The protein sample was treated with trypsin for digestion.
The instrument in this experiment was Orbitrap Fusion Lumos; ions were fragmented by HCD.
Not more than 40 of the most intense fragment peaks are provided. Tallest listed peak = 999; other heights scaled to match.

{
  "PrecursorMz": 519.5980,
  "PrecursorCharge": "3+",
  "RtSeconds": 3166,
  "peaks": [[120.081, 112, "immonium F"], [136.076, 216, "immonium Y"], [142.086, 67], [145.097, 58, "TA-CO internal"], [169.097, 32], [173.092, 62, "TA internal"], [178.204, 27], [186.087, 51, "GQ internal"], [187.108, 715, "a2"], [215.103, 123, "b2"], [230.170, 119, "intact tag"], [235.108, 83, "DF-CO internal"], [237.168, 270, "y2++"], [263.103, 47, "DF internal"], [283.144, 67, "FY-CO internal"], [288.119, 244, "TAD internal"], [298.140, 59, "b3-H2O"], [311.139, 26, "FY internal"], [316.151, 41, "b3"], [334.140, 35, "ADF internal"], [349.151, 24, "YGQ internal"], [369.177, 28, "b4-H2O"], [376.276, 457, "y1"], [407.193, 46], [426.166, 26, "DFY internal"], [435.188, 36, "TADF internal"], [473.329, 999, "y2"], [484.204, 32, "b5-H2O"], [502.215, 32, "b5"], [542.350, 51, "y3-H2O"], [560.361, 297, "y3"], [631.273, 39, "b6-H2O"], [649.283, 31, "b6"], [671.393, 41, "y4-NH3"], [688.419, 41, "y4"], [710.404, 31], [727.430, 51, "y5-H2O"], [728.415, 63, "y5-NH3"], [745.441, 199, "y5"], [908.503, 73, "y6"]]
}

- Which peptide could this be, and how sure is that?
  DVTADFYGQSPK(tmt) [secure]

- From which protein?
  Dipeptidyl peptidase 2 (Dpp7, Q9ET22), residues 214 to 225.